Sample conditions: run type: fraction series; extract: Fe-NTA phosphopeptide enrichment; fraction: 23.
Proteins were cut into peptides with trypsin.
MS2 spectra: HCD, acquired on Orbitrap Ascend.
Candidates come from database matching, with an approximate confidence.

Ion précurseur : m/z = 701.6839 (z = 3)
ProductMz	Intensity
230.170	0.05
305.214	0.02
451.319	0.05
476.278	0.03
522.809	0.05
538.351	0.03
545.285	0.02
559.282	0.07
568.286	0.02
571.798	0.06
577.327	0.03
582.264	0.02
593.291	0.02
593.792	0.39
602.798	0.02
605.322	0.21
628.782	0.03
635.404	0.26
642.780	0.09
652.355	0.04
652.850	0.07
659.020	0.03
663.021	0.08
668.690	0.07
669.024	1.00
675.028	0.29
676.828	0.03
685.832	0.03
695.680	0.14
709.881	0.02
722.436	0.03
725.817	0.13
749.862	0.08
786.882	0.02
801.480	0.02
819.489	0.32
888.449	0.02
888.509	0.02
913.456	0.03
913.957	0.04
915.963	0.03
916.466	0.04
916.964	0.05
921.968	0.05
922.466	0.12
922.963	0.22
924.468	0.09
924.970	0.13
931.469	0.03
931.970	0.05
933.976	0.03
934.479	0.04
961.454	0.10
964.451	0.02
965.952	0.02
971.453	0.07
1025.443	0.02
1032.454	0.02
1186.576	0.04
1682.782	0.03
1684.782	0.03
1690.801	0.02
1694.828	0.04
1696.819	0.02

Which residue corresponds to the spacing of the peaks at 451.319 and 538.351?
The difference is 87.032, which corresponds to serine (S), residue mass 87.032.

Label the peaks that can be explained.
- y1, 451.319
- y2, 538.351
- y3, 635.404
- y4, 722.436
- y5, 819.489
- y7++, 571.798
- y11++, 749.862
- b2, 476.278
- b3, 605.322
- b7, 961.454
- b8++, 559.282
- b9++, 642.780
- y5-H2O, 801.480
- y6-H3PO4, 888.509
- y7-H3PO4++, 522.809
- y10-H3PO4++, 652.355
- b9-H3PO4, 1186.576
- b9-H3PO4++, 593.792
- b11-H3PO4++, 685.832
- b11-H2O++, 725.817
- a3, 577.327
- parent-H3PO4+++, 669.024
- parent-H2O+++, 695.680
- tag ion, 305.214

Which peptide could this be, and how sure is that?
(tmtpro)-GNEPGSDRS(ph)PSPSK(tmtpro)
Posterior probability: 0.99
Next best: n/a

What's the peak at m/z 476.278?
The signal at m/z 476.278 is annotated b2: the first 2 residues (GN), charge 1+.

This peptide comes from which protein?
Regulation of nuclear pre-mRNA domain-containing protein 2 (RPRD2, Q5VT52), residues 920 to 933.